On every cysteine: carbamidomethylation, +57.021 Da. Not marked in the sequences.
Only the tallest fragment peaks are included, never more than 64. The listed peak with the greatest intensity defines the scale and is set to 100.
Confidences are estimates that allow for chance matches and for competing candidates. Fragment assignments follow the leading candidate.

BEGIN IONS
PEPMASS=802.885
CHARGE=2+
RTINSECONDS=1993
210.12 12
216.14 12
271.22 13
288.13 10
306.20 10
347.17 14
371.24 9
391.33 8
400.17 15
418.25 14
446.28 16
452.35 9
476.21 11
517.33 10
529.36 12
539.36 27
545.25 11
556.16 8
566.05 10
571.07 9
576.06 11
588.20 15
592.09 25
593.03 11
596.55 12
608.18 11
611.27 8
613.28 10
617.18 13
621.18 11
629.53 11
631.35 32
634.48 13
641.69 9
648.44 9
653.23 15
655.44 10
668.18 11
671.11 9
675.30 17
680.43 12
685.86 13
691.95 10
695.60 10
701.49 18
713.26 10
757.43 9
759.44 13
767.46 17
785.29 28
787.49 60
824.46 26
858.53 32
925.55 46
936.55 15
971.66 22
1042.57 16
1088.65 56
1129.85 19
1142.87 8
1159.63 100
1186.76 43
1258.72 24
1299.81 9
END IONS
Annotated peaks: 216.14 [b3], 347.17 [b4], 418.25 [a5], 446.28 [b5], 452.35 [y4], 517.33 [b6], 539.36 [y5], 680.43 [b7], 695.60 [y13^2], 767.46 [y7], 824.46 [y8], 925.55 [y9], 1088.65 [y10], 1159.63 [y11], 1258.72 [y12]
Top hit: AGSMVAYTGDISFTGK (confidence 99%)
Calculated mass: 1603.7552 Da | Intensity explained: 35% | Bonds covered: 9 of 15 | Order not fixed by the main ion series: A1-S3, D10-I11, F13-K16

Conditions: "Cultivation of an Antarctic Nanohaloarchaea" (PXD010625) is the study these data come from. Sample conditions: run type: fraction series; organism: Candidatus Nanohaloarchaeum antarcticus with Halorubrum lacusprofundi (enrichment co-culture); material: cells (whole cell protein extract); extract: SDS-PAGE gel slice, in-gel trypsin digest; fraction: gel slice above 315 kDa. The digestion used trypsin. Data were collected on Orbitrap Fusion Lumos. Fragment masses are of low resolution, good to about 0.5 m/z.